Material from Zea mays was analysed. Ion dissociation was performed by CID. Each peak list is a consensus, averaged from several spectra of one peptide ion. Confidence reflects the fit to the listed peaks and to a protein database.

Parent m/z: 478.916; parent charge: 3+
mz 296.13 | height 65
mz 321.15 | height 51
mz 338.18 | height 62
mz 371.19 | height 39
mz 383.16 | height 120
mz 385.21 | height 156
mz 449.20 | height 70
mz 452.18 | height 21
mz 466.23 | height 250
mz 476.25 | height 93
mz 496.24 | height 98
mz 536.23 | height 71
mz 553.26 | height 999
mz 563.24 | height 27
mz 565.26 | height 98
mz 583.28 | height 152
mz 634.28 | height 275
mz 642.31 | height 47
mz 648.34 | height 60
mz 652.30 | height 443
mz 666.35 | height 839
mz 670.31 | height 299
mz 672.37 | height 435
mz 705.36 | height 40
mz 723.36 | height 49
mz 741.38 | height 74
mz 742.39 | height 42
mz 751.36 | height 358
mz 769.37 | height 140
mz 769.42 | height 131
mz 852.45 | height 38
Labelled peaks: [(338.18, "y2"), (466.23, "y3"), (553.26, "y4"), (666.35, "y5"), (852.45, "y7"), (296.13, "b3"), (383.16, "b4"), (496.24, "b5"), (583.28, "b6"), (670.31, "b7"), (769.37, "b8"), (321.15, "y2-NH3"), (449.20, "y3-NH3"), (536.23, "y4-NH3"), (648.34, "y5-H2O"), (565.26, "b6-H2O"), (652.30, "b7-H2O"), (751.36, "b8-H2O"), (642.31, "a7"), (741.38, "a8"), (742.39, "a8+i")]
Best hit: SAHSLSSVLSQYR (confidence 99%)
Modifications: none; Monoisotopic mass: 1433.7263 Da; Bond coverage: 9 of 12